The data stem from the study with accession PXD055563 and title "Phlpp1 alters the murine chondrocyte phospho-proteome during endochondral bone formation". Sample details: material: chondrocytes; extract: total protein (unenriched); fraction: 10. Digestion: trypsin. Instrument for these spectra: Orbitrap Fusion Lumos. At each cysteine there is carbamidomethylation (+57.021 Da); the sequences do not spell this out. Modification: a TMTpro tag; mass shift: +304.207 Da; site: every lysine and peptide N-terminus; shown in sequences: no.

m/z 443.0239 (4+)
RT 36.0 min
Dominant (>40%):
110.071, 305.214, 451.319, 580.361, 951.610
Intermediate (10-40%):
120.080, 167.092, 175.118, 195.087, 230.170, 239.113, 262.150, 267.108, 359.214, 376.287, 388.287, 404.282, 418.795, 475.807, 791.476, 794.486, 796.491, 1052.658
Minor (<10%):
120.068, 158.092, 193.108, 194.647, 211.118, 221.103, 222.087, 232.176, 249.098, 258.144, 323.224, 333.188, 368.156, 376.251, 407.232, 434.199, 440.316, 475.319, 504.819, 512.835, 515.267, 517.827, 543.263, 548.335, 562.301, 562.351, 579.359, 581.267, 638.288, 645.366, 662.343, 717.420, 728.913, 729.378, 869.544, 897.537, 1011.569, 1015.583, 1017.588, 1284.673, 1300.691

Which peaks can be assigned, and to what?
451.319 is y1 | 580.361 is y2 | 717.420 is y3 | 359.214 is y3 2+ | 404.282 is b1 | 418.795 is b2 2+ | 951.610 is b3 | 1052.658 is b4 | 562.351 is y2-H2O | 517.827 is b4-H2O 2+ | 376.287 is a1 | 211.118 is int. TH-CO | 221.103 is int. TH-H2O | 239.113 is int. TH | 249.098 is int. HE-H2O | 267.108 is int. HE | 368.156 is int. THE | 548.335 is int. KD | 110.071 is Imm-H | 305.214 is tag ion

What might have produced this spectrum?
VKDTHEK - 99%

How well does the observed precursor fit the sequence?
Calc. m/z 443.0239, error 0.0 ppm.

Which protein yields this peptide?
Protein SON (Son, Q9QX47), residues 1821 to 1827.

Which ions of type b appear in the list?
b1, b2, b3 and b4.

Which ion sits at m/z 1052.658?
m/z 1052.658 corresponds to b4, i.e. the first 4 residues (VKDT), charge 1+.